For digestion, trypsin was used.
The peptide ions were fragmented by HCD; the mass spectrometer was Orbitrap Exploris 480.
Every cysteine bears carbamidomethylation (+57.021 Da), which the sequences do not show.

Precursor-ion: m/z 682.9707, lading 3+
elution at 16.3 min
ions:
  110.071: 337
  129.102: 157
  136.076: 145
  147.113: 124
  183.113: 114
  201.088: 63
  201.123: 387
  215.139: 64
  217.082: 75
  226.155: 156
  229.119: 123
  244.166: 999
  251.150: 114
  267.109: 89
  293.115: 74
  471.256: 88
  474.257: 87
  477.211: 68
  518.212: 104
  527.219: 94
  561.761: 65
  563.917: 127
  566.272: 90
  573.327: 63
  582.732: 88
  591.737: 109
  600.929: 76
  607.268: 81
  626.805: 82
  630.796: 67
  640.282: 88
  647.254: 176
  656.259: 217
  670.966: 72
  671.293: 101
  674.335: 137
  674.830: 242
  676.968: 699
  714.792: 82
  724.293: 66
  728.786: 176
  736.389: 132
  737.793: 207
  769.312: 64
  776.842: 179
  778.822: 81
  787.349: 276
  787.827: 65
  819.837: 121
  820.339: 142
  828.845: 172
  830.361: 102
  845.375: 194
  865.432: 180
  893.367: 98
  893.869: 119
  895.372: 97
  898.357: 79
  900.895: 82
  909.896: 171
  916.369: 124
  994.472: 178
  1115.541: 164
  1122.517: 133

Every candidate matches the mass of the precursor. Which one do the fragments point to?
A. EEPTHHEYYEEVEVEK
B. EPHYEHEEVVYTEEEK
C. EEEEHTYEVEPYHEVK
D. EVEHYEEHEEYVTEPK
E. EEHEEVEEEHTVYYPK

(D)
The number of matched b and y ions is 1 for A, 3 for B, 1 for C, 18 for D and 2 for E.

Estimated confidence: 0.99
Annotated peaks: immonium H = 110.071, y1-H2O = 129.102, immonium Y = 136.076, y1 = 147.113, a2 = 201.123, y2-H2O = 226.155, b2 = 229.119, y2 = 244.166, internal-EH = 267.109, internal-YE = 293.115, y4 = 474.257, b4-H2O = 477.211, b8-H2O++ = 518.212, b8++ = 527.219, y13+++ = 563.917, y9++ = 566.272, y5 = 573.327, b9-H2O++ = 582.732, b9++ = 591.737, y10++ = 630.796, b10-H2O++ = 647.254, b10++ = 656.259, precursor-H2O+++ = 676.968, b11-H2O++ = 728.786, y6 = 736.389, b11++ = 737.793, b6-H2O = 769.312, y12++ = 776.842, b13-H2O++ = 828.845, y13++ = 845.375, y7 = 865.432, b14-H2O++ = 893.367, b14-H2O++ M+1 = 893.869, b7-H2O = 898.357, y14-H2O++ = 900.895, y14++ = 909.896, b7 = 916.369, y8 = 994.472